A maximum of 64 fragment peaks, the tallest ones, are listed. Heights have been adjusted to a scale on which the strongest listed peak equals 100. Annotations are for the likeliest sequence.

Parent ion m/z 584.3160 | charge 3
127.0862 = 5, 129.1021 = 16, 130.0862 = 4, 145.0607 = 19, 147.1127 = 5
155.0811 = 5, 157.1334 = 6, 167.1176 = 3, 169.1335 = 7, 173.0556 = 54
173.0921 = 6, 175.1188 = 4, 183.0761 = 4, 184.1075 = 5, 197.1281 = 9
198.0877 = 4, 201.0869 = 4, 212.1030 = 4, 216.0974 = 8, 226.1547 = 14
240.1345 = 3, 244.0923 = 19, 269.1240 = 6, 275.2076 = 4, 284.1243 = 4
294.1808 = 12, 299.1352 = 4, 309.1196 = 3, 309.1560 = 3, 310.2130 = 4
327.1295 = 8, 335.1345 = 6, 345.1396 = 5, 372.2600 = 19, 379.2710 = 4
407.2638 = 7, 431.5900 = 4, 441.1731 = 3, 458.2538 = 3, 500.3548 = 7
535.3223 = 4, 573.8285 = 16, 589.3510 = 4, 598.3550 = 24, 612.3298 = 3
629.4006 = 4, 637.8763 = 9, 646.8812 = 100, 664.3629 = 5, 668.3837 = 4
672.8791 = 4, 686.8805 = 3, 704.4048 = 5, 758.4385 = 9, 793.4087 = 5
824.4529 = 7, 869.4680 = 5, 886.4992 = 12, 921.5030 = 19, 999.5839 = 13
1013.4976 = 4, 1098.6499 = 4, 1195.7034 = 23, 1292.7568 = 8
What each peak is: 129.1021 y_1-H2O, 130.0862 y_1-NH3, 145.0607 a_1, 147.1127 y_1, 155.0811 int. AT-H2O, 169.1335 int. PV-CO, 173.0556 b_1, 173.0921 int. AT, 184.1075 int. NP-CO, 197.1281 int. PV, 212.1030 int. NP, 216.0974 a_2, 226.1547 int. KP, 244.0923 b_2, 275.2076 y_2, 294.1808 int. PPV, 309.1560 int. NPP, 310.2130 int. PVI, 327.1295 b_3-H2O, 345.1396 b_3, 372.2600 y_3, 407.2638 int. PPVI, 441.1731 b_4-H2O, 500.3548 y_4, 535.3223 int. PPVIQ, 589.3510 y_10-H2O^2, 598.3550 y_10^2, 629.4006 y_5, 637.8763 y_11-H2O^2, 646.8812 y_11^2, 664.3629 int. PPVIQE, 758.4385 y_6, 869.4680 y_7-NH3, 886.4992 y_7, 999.5839 y_8, 1098.6499 y_9, 1195.7034 y_10, 1292.7568 y_11
Putative peptide: [Carbamyl]-EATNPPVIQEEKPKK
Match probability: 99%
Mods: carbamylation on the N-terminus
Molecular formula: C76H127N21O26
Theoretical neutral mass: 1749.9261 Da
Error: +0.0 ppm
Intensity explained: 78%
Backbone bonds with an ion: 14 of 14

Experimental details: The sample derives from Homo sapiens. Conditions of this sample: clinical group: histologically normal; time: fetal; material: testis; extract: basic reversed-phase peptide fractionation; method: basic reversed-phase fractionation, LTQ Orbitrap Elite; fraction: 05. The proteins underwent trypsin digestion. Fragmentation by HCD.